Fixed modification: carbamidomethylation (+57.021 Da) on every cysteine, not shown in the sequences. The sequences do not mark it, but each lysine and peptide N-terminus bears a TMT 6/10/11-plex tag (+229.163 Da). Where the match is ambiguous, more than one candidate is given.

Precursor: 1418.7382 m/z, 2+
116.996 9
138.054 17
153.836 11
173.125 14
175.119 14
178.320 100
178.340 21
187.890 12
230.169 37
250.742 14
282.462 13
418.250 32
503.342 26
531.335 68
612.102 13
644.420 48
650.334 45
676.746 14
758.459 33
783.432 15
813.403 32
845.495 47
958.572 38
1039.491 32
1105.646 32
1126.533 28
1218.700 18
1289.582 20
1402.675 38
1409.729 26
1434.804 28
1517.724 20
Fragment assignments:
ion	m/z
b3	531.335
b4	644.420
b6	845.495
y6	650.334
y12	1402.675
b7	958.572
tag ion	230.169
b5	758.459
y9	1039.491
b8	1105.646
y7	813.403
b2	418.250
y10	1126.533
b11	1434.804
a3	503.342
prec-H2O++	1409.729
y11	1289.582
y13	1517.724
y1	175.119
Sequence: STLINSLFLTDLYSPEYPGPSHR (very high)
Molecular formula: C127[13C]4H199N30[15N]O39
Monoisotopic mass: 2835.4646 Da
Precursor error: -1.0 ppm
Explained intensity: 70%
Bond coverage: 15 of 22

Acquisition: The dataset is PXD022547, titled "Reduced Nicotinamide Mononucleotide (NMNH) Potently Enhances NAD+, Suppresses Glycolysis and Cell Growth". The sample was taken from Homo sapiens. Sample details: material: cultured cells. The peptides result from digestion with trypsin. Instrument: Orbitrap Fusion Lumos; fragmentation: HCD.